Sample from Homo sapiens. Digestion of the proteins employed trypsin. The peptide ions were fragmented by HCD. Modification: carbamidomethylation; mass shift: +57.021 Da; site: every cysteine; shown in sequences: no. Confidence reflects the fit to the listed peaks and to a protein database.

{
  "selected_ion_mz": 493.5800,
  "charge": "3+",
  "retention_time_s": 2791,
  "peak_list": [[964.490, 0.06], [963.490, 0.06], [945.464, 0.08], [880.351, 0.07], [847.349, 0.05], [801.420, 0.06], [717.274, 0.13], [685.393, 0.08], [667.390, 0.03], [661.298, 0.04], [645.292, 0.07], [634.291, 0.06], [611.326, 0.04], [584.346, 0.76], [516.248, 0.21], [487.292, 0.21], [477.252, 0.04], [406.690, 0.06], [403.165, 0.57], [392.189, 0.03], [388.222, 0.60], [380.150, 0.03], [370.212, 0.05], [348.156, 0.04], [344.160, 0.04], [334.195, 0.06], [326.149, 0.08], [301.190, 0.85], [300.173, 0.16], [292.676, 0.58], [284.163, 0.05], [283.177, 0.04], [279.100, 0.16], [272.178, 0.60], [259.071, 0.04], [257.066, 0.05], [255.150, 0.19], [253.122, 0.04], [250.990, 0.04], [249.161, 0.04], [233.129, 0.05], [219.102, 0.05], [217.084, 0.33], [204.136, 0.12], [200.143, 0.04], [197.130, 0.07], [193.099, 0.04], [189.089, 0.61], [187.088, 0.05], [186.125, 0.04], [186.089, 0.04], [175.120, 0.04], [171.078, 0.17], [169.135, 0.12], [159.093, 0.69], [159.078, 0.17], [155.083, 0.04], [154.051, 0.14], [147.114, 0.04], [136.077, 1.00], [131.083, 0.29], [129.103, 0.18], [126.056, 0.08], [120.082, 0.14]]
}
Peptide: SEWIYDTPVSPGK (0.99)
Mods: none | Chemical formula: C68H99N15O22 | Theoretical neutral mass: 1477.7089 Da | Matched intensity: 77% | Cleavages seen: 10 of 12 | From protein: Cas scaffolding protein family member 4 (CASS4, Q9NQ75) | Protein positions: 240-252 | Measured neutral mass: 1477.718 Da
Peak labels:
y1-H2O 129.103
imm(Y) 136.077
y1 147.114
internal PG 155.083
imm(W) 159.093
internal PV-CO 169.135
y2-H2O 186.125
a2 189.089
internal PV 197.130
y2 204.136
b2 217.084
internal WI-CO 272.178
internal YD 279.100
y3-H2O 283.177
y3-NH3 284.163
y6^2 292.676
internal WI 300.173
y3 301.190
y7-H2O^2 334.195
y4-H2O 370.212
internal YDT 380.150
y4 388.222
b3 403.165
y5 487.292
b4 516.248
y6 584.346
b5-H2O 661.298
y7 685.393
y9 963.490
y9 13C 964.490